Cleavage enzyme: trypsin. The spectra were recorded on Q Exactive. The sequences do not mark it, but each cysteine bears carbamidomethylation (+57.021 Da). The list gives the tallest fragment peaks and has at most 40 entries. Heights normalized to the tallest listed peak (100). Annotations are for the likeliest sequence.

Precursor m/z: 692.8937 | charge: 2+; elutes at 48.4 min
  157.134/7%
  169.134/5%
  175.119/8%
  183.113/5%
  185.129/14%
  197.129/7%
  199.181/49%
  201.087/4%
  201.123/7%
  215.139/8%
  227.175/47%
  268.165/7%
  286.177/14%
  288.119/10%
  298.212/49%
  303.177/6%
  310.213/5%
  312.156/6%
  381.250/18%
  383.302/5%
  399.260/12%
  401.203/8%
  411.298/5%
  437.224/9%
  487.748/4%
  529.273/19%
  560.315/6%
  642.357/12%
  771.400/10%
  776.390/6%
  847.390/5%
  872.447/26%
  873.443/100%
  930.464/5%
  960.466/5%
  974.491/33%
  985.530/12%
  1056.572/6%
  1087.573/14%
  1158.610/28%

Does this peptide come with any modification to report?
No, none to report.

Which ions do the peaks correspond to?
| m/z | ion |
|---|---|
| 157.13 | internal-IA-CO |
| 175.12 | y(1) |
| 185.13 | internal-IA |
| 197.13 | internal-LT-H2O |
| 199.18 | a(2) |
| 215.14 | internal-LT |
| 227.18 | b(2) |
| 268.17 | internal-ALT-H2O |
| 286.18 | internal-ALT |
| 298.21 | b(3) |
| 383.30 | a(4) |
| 399.26 | internal-IALT |
| 401.20 | internal-ETAV |
| 411.30 | b(4) |
| 437.22 | y(8)^2+ |
| 487.75 | y(9)^2+ |
| 560.32 | y(5) |
| 776.39 | y(7) |
| 873.44 | y(8) |
| 974.49 | y(9) |
| 1087.57 | y(10) |
| 1158.61 | y(11) |

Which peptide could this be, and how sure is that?
IIALTPSETAVNR
Probability: 99%

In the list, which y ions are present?
y1, y5, y7, y8, y9, y10 and y11.

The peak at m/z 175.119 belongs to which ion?
m/z 175.119 = y(1); the last residue (R), charge 1+.